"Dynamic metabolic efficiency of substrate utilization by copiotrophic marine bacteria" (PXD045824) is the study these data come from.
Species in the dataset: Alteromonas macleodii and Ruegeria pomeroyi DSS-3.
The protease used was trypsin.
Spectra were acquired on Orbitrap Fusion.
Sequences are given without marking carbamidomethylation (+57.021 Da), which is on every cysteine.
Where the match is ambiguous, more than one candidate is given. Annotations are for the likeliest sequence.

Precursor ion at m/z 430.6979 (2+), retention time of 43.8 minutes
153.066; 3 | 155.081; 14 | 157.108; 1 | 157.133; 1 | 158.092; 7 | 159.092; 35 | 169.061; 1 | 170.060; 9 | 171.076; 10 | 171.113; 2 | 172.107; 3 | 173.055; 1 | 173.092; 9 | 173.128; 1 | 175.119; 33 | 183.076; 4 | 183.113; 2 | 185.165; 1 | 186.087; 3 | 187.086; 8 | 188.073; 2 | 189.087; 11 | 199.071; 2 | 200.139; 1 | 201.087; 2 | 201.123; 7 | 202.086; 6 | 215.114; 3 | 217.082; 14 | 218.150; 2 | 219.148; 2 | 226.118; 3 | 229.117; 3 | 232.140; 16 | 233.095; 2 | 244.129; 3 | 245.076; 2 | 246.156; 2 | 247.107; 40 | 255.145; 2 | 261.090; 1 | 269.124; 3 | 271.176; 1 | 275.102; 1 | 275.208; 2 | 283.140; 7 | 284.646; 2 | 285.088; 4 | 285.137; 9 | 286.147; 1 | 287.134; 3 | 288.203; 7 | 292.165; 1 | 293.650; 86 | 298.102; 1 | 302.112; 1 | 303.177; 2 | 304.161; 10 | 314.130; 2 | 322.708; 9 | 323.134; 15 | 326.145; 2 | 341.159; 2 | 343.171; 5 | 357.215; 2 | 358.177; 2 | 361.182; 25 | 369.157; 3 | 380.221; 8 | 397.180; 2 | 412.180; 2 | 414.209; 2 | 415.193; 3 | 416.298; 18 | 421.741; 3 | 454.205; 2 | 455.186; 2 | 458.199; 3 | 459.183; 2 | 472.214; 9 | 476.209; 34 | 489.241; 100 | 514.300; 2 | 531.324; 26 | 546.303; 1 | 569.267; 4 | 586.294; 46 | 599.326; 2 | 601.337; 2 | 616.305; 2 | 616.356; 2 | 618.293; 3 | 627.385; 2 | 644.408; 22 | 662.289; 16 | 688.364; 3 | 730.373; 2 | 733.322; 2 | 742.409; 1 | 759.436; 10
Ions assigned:
| m/z | ion |
|---|---|
| 175.119 | y(1) +R |
| 304.161 | y(2) +E |
| 489.241 | y(4) +GQ |
| 586.294 | y(5) +P |
| 293.650 | y(5)++ |
| 275.102 | b(2) +(pyro)-QY |
| 157.108 | y(1)-H2O |
| 158.092 | y(1)-NH3 |
| 286.147 | y(2)-H2O |
| 287.134 | y(2)-NH3 |
| 414.209 | y(3)-H2O |
| 415.193 | y(3)-NH3 |
| 472.214 | y(4)-NH3 |
| 569.267 | y(5)-NH3 |
| 284.646 | y(5)-H2O++ |
| 285.137 | y(5)-NH3++ |
| 247.107 | a(2) |
| 155.081 | int PG |
| 186.087 | int GQ |
| 283.140 | int PGQ |
| 412.180 | int PGQE |
Hits: {"(pyro)-QYPGQER": "95%"}
Error: -1.4 ppm; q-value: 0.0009; Measured neutral mass: 859.381 Da
Probable second peptide in the scan: TDLDKLR (2+), giving b(2) 217.082, y(2) 288.203, y(3) 416.298, y(4) 531.324, y(5) 644.408, y(6) 759.436